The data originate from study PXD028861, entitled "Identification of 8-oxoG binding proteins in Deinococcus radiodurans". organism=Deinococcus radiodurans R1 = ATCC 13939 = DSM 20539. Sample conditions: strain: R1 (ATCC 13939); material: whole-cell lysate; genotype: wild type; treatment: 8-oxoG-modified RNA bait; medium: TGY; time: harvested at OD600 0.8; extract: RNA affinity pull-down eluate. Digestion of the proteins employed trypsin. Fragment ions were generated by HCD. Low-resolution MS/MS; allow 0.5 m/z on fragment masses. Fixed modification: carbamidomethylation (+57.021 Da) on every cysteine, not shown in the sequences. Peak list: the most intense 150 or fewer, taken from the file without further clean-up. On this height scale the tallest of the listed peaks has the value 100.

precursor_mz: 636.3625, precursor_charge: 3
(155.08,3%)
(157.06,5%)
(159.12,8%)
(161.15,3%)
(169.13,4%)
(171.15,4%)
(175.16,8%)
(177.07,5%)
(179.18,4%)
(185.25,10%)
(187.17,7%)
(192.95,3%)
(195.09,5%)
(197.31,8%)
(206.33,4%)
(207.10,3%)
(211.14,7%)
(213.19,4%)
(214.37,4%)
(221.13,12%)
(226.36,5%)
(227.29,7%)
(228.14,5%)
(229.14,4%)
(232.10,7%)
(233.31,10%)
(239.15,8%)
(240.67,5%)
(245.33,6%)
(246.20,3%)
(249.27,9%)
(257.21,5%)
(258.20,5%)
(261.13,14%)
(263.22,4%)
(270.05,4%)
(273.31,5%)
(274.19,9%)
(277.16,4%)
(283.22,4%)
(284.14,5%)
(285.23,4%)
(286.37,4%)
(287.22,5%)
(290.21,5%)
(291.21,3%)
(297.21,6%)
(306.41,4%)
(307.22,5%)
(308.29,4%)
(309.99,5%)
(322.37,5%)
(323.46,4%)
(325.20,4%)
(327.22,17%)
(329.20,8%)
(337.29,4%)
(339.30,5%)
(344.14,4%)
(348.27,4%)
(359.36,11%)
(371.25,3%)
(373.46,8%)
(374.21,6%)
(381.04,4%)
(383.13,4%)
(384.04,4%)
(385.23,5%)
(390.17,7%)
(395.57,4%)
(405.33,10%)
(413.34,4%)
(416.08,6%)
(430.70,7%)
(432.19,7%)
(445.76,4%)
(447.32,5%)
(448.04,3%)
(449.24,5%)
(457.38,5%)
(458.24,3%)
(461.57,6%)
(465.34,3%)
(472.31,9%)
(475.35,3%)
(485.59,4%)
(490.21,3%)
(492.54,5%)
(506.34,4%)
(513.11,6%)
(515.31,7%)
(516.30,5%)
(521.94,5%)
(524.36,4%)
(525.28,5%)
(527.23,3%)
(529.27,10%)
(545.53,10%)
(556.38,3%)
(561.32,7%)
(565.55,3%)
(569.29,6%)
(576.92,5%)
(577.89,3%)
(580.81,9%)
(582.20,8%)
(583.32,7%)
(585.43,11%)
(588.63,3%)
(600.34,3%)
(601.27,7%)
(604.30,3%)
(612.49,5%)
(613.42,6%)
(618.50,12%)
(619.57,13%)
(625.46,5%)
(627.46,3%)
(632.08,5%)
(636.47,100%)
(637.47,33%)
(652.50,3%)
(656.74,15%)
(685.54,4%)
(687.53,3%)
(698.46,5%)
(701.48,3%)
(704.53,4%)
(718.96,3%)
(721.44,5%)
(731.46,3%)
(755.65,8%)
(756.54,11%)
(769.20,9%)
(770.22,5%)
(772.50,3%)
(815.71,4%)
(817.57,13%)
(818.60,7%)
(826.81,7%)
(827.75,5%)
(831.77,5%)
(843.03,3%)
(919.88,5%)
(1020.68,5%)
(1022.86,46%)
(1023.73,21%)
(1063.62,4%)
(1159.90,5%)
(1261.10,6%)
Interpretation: SGEPYITHPVAVAIILAR 99%
Chemical formula: C88H143N23O24; Matched intensity: 19%; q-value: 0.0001; Organism: Deinococcus radiodurans
Marked peaks: y1 (175.16), y3 (359.36), y4 (472.31), y5 (585.43), y6 (656.74), y7 (755.65), y8 (826.81), y10 (1022.86), y11 (1159.90), y13++ (687.53), y14++ (769.20), y15++ (817.57), y16+++ (588.63), b3 (274.19), b4 (371.25), b11++ (576.92), b16++ (831.77), a5 (506.34), y10 iso1 (1023.73)